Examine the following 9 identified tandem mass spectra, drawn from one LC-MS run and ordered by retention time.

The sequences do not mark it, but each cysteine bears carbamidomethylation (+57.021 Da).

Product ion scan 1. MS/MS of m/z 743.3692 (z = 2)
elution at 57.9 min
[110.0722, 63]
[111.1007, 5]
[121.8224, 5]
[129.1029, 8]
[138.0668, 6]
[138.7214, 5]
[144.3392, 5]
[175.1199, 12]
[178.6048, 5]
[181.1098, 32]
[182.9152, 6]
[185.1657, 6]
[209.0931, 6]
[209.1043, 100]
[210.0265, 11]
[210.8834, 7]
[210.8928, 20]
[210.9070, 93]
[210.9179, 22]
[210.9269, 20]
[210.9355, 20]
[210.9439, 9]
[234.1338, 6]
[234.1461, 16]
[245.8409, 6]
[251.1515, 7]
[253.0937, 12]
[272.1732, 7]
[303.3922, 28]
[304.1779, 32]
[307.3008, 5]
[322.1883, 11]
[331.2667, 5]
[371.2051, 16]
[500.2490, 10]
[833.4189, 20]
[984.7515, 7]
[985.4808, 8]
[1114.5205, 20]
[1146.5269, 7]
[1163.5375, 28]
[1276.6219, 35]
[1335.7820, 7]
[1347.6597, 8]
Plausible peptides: {"HALGGTDYGIEHSK as its M+1 isotope": "confident, 99%"}
Modified residues: none; Chemical formula: C64H97N19O22; Taxon: Drosophila melanogaster
Fragment ions: H immonium at 110.07, y1-H2O+ at 129.10, a2+ at 181.11, b2+ at 209.10, y2+ at 234.15, b3-H2O+ at 304.18, b3+ at 322.19, y3+ at 371.21, y4+ at 500.25, y7+ at 833.42, b10+ at 985.48, b11+ at 1114.52, y11+ at 1163.54, y12+ at 1276.62, y13+ at 1347.66

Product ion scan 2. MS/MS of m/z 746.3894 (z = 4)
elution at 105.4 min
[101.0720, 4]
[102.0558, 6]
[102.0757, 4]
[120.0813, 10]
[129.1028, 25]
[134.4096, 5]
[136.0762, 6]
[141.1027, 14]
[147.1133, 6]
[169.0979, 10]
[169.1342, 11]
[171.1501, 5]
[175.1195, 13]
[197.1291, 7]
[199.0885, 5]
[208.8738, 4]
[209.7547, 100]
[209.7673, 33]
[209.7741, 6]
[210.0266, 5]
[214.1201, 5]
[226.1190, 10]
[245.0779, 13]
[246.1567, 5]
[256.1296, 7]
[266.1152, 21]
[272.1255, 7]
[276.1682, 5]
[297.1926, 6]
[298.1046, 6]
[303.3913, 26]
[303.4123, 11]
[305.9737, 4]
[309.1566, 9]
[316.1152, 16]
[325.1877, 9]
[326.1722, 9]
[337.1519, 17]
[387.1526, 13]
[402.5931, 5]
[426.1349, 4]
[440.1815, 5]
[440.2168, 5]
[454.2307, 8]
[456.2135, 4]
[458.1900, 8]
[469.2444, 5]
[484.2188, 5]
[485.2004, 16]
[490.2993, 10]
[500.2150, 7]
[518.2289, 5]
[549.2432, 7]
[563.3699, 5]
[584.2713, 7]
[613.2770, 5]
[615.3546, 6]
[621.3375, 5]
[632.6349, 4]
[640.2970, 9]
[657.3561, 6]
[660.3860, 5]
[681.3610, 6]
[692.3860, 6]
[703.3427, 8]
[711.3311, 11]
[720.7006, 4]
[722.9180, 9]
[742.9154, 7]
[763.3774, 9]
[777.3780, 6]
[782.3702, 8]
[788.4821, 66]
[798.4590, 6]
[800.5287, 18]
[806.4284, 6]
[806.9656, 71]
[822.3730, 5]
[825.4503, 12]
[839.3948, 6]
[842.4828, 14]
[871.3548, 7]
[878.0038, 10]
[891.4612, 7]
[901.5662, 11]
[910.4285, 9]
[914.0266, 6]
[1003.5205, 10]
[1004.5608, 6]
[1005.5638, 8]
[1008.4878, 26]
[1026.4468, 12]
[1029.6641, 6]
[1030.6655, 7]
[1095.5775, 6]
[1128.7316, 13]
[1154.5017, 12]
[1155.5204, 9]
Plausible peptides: {"GAPVENEAAAEDAAAPASGGDVKIPQLFRK as its M+3 isotope": "confident, 98%"}
Modified residues: none; Chemical formula: C129H207N37O44; Taxon: Drosophila melanogaster
Fragment ions: a2+ at 101.07, E immonium at 102.06, F immonium at 120.08, y1-H2O+ at 129.10, y1+ at 147.11, internal-AAA at 214.12, b3+ at 226.12, internal-PAS at 256.13, internal-EAA at 272.13, a4+ at 297.19, internal-AED-H2O at 298.10, internal-AED at 316.12, b4+ at 325.19, internal-PVE at 326.17, internal-AAED at 387.15, internal-PVEN at 440.22, b5+ at 454.23, internal-PASGGD at 485.20, y4+ at 563.37, internal-PVENEA at 640.30, y13++ at 722.92, y6+ at 788.48, y15-NH3++ at 798.46, y15++ at 806.97, b9-NH3+ at 822.37, b9+ at 839.39, y16++ at 842.48, y17++ at 878.00, y7+ at 901.57, b10+ at 910.43, y8+ at 1029.66, y8+ isotope at 1030.67, y9+ at 1128.73, b12+ at 1154.50

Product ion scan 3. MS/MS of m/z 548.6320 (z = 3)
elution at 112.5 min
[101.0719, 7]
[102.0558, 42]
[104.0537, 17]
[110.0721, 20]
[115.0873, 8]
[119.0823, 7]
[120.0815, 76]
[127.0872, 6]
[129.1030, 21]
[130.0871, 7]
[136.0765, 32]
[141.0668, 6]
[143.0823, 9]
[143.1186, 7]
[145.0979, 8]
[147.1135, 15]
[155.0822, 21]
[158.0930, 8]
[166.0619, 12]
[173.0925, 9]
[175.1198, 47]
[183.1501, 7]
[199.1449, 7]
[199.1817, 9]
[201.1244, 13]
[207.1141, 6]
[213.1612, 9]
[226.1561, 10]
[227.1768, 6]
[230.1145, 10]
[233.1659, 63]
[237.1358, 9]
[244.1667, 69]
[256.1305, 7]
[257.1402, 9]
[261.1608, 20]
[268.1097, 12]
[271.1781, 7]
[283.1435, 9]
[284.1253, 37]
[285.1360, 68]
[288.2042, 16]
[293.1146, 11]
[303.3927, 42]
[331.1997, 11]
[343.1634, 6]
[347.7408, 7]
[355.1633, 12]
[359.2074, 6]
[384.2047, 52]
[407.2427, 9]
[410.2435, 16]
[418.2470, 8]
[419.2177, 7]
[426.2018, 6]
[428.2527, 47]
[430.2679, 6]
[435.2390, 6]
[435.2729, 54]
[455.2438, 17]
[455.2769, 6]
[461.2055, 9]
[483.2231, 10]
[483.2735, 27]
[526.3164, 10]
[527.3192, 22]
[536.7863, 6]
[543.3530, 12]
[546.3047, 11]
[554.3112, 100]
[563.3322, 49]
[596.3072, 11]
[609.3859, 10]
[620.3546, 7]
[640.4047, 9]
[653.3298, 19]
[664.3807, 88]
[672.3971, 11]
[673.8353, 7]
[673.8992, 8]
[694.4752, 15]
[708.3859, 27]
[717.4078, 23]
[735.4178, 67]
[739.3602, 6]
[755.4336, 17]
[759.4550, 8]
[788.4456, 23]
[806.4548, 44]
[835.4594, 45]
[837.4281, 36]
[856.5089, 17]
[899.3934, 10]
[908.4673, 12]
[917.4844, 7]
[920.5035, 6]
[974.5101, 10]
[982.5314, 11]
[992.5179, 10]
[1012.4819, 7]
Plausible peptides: {"FHVVAPGEAATQFLR as its M+1 isotope": "confident, 99%"}
Modified residues: none; Chemical formula: C76H115N21O20; Taxon: Drosophila melanogaster
Fragment ions: Q immonium at 101.07, E immonium at 102.06, H immonium at 110.07, internal-AA-CO at 115.09, F immonium at 120.08, internal-PG-CO at 127.09, internal-AA at 143.08, internal-AT-CO at 145.10, internal-PG at 155.08, y1-NH3+ at 158.09, internal-AT at 173.09, y1+ at 175.12, internal-VV at 199.14, internal-TQ at 230.11, internal-FL-CO at 233.17, internal-HV at 237.14, a2+ at 257.14, internal-FL at 261.16, y2-NH3+ at 271.18, internal-PGE at 284.13, b2+ at 285.14, y2+ at 288.20, internal-APGE at 355.16, y6-H2O++ at 359.21, b3+ at 384.20, internal-HVVA at 407.24, y3-NH3+ at 418.25, b8++ at 419.22, internal-PGEAA at 426.20, y3+ at 435.27, a4+ at 455.28, b4+ at 483.27, a5+ at 526.32, a5+ isotope at 527.32, y4-NH3+ at 546.30, b5+ at 554.31, y4+ at 563.33, y5+ at 664.38, b7+ at 708.39, y6-H2O+ at 717.41, y6+ at 735.42, y7-H2O+ at 788.45, y7+ at 806.45, b8+ at 837.43, b9+ at 908.47, y8-H2O+ at 917.48, y9-H2O+ at 974.51, y9+ at 992.52

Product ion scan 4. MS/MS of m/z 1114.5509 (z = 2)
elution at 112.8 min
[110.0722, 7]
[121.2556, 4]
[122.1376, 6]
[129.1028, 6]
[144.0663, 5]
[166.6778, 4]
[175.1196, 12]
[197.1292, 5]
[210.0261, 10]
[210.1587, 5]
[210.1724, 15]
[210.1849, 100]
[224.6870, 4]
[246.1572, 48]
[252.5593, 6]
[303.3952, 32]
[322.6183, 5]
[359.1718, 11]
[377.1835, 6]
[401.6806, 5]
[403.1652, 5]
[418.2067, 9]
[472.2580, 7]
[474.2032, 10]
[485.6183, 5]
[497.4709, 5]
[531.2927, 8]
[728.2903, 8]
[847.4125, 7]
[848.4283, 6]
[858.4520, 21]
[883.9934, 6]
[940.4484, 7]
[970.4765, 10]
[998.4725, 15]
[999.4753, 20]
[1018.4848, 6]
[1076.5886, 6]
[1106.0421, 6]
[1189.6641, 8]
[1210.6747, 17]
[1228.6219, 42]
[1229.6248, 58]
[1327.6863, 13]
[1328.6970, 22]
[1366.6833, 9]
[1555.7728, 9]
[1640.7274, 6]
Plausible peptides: {"AGFTIAGENHPICPVMLGDAR as its M+2 isotope": "probable, 90%"}
Modified residues: only the fixed ones; Chemical formula: C96H152N28O29S2; Taxon: Drosophila melanogaster
Fragment ions: H immonium at 110.07, y1+ at 175.12, y2+ at 246.16, b4-H2O+ at 359.17, b4+ at 377.18, y4+ at 418.21, b5-H2O+ at 472.26, y5+ at 531.29, y8+ at 858.45, a10+ at 970.48, b10+ at 998.47, b10+ isotope at 999.48, y9+ at 1018.48, y11+ at 1228.62, y11+ isotope at 1229.62

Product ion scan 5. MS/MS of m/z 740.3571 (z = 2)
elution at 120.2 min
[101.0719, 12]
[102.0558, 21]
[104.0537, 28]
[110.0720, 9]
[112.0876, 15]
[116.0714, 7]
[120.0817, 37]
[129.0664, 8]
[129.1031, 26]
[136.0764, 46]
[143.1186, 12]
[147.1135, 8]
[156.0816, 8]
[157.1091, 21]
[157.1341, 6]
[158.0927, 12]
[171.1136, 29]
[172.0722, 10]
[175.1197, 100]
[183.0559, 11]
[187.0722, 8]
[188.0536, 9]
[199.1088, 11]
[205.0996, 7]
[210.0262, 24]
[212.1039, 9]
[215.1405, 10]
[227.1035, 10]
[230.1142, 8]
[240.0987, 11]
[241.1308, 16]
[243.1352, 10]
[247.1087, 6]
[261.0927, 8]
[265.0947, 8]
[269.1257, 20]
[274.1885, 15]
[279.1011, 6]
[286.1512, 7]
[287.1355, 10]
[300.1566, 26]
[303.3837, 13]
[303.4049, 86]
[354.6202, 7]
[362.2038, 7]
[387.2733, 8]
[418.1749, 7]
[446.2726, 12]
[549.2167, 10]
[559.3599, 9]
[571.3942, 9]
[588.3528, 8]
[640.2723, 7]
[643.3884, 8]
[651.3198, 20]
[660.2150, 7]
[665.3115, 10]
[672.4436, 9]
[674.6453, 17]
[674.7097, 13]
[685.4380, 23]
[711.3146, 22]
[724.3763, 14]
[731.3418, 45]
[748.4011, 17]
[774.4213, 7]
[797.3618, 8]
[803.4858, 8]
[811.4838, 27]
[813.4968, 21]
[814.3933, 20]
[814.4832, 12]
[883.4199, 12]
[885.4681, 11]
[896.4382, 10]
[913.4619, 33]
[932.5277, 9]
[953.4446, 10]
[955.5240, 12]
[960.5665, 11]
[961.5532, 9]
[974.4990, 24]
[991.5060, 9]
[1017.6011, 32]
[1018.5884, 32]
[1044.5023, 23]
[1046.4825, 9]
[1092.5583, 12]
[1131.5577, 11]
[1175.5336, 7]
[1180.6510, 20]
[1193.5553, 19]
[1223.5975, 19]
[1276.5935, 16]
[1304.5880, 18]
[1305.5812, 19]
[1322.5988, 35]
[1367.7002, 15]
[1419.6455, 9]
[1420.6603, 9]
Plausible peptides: {"REFYFAVMMER as its M+1 isotope": "confident, 99%"}
Modified residues: none; Chemical formula: C67H99N17O17S2
Fragment ions: E immonium at 102.06, M immonium at 104.05, R-NH3 immonium at 112.09, F immonium at 120.08, Y immonium at 136.08, y1-H2O+ at 157.11, y1-NH3+ at 158.09, y1+ at 175.12, b2-NH3+ at 269.13, b2+ at 286.15, y2-NH3+ at 287.14, y3-NH3+ at 418.17, y4-NH3+ at 549.22, y5+ at 665.31, parent-NH3++ at 731.34, b6-NH3+ at 797.36, b6+ at 814.39, y7+ at 883.42, a7+ at 885.47, b7-NH3+ at 896.44, b7+ at 913.46, b8+ at 1044.50, y8+ at 1046.48, b9+ at 1175.53, y9+ at 1193.56, a10+ at 1276.59, b10+ at 1304.59, y10-NH3+ at 1305.58, y10+ at 1322.60

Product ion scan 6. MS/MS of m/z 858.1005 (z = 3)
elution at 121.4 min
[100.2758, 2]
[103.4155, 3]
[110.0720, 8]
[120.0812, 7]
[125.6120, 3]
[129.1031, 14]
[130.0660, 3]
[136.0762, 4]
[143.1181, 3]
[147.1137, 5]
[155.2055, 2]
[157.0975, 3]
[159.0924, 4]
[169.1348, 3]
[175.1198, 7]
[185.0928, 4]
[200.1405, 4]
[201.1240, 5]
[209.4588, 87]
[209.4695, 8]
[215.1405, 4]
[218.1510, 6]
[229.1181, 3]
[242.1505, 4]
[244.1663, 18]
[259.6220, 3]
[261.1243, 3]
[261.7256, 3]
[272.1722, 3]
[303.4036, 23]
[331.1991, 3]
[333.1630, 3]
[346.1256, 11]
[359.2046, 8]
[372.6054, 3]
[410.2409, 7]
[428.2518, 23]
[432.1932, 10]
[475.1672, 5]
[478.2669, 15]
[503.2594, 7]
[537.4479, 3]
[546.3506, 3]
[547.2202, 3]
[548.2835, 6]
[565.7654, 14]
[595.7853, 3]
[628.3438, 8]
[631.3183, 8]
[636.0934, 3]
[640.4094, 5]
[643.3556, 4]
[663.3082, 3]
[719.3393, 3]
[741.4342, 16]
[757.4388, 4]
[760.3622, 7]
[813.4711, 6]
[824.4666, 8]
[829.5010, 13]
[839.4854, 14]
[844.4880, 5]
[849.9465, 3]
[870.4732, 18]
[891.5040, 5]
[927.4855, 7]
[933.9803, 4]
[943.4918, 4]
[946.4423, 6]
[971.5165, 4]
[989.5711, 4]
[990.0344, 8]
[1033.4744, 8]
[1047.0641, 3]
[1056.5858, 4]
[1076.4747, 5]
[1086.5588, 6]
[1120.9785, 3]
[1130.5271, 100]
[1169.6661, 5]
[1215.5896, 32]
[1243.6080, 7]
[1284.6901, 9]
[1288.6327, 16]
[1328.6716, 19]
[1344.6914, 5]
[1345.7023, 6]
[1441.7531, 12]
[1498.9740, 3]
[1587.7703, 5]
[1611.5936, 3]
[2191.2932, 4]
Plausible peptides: {"RQETLIETEDLLPSWEQGSPSR as its M+1 isotope": "confident, 99%"}
Modified residues: none; Chemical formula: C110H175N31O40; Taxon: Drosophila melanogaster
Fragment ions: W immonium at 159.09, y1+ at 175.12, internal-TED at 346.13, y3+ at 359.20, internal-ETED at 475.17, y5+ at 503.26, y10++ at 565.77, b5+ at 628.34, y6+ at 631.32, b6+ at 741.43, y7+ at 760.36, b7+ at 870.47, y8+ at 946.44, b8+ at 971.52, y9+ at 1033.47, y10+ at 1130.53, b10+ at 1215.59, y11+ at 1243.61, b11+ at 1328.67, b12+ at 1441.75

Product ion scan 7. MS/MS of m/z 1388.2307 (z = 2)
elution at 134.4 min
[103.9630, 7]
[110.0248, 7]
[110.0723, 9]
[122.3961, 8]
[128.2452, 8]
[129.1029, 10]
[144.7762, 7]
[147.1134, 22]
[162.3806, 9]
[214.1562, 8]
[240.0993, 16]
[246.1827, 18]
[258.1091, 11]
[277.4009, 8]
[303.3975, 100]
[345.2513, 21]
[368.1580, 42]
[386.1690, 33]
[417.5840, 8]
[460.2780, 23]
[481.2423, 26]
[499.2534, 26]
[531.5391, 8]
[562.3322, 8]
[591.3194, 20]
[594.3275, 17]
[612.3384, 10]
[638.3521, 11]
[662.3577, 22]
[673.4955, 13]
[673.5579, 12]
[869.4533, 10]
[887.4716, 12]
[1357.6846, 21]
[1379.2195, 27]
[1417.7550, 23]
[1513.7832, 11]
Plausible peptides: {"EQQILQFFVQRPNENLQAMDVVK as its M+1 isotope": "confident, 99%"}
Modified residues: none; Chemical formula: C123H196N34O37S; Taxon: Drosophila melanogaster
Fragment ions: y1-H2O+ at 129.10, y1+ at 147.11, b2-H2O+ at 240.10, y2+ at 246.18, b2+ at 258.11, y3+ at 345.25, b3-H2O+ at 368.16, b3+ at 386.17, y4+ at 460.28, b4-H2O+ at 481.24, b4+ at 499.25, y5+ at 591.32, b5-H2O+ at 594.33, b5+ at 612.34, y6+ at 662.36, b7-H2O+ at 869.45, b7+ at 887.47, y12+ at 1357.68, parent-NH3++ at 1379.22, b11+ at 1417.76, y13+ at 1513.78

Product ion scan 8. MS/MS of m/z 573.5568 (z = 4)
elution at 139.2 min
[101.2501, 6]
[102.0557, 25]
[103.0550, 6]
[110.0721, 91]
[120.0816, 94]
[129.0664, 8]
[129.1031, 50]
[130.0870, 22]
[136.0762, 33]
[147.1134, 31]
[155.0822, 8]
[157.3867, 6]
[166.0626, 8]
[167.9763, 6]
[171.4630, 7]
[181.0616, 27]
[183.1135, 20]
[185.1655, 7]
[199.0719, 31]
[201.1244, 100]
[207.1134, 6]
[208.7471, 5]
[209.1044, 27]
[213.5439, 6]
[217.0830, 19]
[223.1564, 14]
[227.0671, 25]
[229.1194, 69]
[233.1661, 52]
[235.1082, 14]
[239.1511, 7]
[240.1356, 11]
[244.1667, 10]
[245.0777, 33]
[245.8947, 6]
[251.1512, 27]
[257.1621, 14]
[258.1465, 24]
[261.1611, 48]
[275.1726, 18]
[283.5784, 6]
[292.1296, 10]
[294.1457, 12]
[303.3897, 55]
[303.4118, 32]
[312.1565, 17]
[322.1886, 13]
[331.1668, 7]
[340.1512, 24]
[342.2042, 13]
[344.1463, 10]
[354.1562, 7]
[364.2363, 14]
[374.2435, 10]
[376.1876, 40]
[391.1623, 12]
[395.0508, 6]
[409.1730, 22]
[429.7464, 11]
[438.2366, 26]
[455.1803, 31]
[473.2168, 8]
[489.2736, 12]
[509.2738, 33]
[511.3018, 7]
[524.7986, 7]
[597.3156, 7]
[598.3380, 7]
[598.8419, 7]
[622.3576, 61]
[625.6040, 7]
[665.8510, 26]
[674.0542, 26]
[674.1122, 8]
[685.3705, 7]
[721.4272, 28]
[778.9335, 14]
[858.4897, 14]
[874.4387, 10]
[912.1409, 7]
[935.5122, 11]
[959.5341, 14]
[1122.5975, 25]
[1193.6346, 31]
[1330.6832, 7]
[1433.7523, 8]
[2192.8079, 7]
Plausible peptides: {"EDLDLFILHAYTHVLAYQK as its M+2 isotope": "confident, 99%"}
Modified residues: none; Chemical formula: C108H161N25O30; Taxon: Drosophila melanogaster
Fragment ions: a1+ at 102.06, H immonium at 110.07, F immonium at 120.08, y1-H2O+ at 129.10, y1-NH3+ at 130.09, Y immonium at 136.08, y1+ at 147.11, internal-DL-CO at 201.12, internal-AY-CO at 207.11, internal-HA at 209.10, a2+ at 217.08, internal-LH-CO at 223.16, b2-H2O+ at 227.07, internal-DL at 229.12, internal-LF-CO at 233.17, internal-AY at 235.11, b2+ at 245.08, internal-LH at 251.15, y2-H2O+ at 257.16, y2-NH3+ at 258.15, internal-LF at 261.16, y2+ at 275.17, internal-YQ at 292.13, internal-LHA at 322.19, b3-H2O+ at 340.15, internal-LDL at 342.20, internal-DLD at 344.15, internal-ILH at 364.24, internal-LFI at 374.24, internal-DLF at 376.19, y7++ at 429.75, y3+ at 438.24, b4-H2O+ at 455.18, internal-HAYT at 473.22, internal-LDLF at 489.27, y4+ at 509.27, internal-FILH at 511.30, y10++ at 597.32, y5+ at 622.36, y11++ at 665.85, y6+ at 721.43, y13++ at 778.93, y7+ at 858.49, y8+ at 959.53, y9+ at 1122.60, y10+ at 1193.63, b11+ at 1330.68

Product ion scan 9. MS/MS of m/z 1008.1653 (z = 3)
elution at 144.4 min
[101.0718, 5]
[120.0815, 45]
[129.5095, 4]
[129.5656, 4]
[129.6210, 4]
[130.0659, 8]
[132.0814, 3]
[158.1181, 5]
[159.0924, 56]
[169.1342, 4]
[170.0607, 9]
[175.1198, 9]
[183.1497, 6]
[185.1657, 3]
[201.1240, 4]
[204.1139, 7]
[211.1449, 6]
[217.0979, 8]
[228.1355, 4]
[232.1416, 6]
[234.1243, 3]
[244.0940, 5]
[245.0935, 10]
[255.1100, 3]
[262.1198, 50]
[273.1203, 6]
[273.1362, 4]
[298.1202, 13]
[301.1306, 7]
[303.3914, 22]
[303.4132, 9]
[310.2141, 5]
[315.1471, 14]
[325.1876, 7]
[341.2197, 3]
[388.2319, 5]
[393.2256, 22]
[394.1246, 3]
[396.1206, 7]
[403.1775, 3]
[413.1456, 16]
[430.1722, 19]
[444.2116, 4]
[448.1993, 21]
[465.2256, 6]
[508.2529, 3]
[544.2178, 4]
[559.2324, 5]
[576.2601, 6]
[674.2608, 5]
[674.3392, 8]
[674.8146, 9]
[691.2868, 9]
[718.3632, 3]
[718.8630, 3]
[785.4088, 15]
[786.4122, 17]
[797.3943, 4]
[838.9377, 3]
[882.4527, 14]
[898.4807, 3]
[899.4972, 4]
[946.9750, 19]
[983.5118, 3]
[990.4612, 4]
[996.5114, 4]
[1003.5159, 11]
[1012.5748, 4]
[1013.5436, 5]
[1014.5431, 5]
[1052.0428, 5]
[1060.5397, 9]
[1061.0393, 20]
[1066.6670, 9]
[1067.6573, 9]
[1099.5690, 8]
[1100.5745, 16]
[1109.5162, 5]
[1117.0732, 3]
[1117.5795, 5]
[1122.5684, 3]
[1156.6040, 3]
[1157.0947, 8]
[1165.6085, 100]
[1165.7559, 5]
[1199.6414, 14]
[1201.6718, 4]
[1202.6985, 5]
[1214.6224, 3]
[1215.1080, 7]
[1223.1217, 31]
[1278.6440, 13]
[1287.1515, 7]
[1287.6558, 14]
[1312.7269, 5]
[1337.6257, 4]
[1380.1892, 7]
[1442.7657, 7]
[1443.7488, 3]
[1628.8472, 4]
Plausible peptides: {"FNWQDPLNLESQLTEEEVAIRDAFR as its M+2 isotope": "confident, 99%"}
Modified residues: none; Chemical formula: C134H202N36O44; Taxon: Drosophila melanogaster
Fragment ions: Q immonium at 101.07, F immonium at 120.08, W immonium at 159.09, y1+ at 175.12, internal-PL-CO at 183.15, internal-PL at 211.14, internal-LN at 228.14, a2+ at 234.12, internal-QD at 244.09, b2-NH3+ at 245.09, b2+ at 262.12, internal-NW-CO at 273.14, internal-NW at 301.13, internal-WQ at 315.15, internal-PLN at 325.19, internal-LNL at 341.22, y3+ at 393.23, internal-WQD at 430.17, internal-NLES at 444.21, b3+ at 448.20, y4+ at 508.25, internal-NWQD at 544.22, b4-NH3+ at 559.23, b4+ at 576.26, b5-NH3+ at 674.26, b5+ at 691.29, y12++ at 718.36, y12++ isotope at 718.86, y14++ at 838.94, y15++ at 882.45, y16++ at 946.98, y17++ at 1003.52, y18++ at 1060.54, y18++ isotope at 1061.04, y19++ at 1117.07, y19++ isotope at 1117.58, y20-H2O++ at 1156.60, y20-NH3++ at 1157.09, y20++ at 1165.61, y21++ at 1223.12, y22-NH3++ at 1278.64, y22++ at 1287.15, y22++ isotope at 1287.66, y23++ at 1380.19

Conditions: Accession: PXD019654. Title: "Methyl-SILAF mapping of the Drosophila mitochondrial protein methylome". Organism: Drosophila melanogaster. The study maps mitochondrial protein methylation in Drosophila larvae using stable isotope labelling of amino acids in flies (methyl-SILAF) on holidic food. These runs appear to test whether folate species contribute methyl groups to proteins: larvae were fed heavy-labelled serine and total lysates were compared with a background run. Protein digestion was performed with trypsin. Peptides were fragmented with HCD.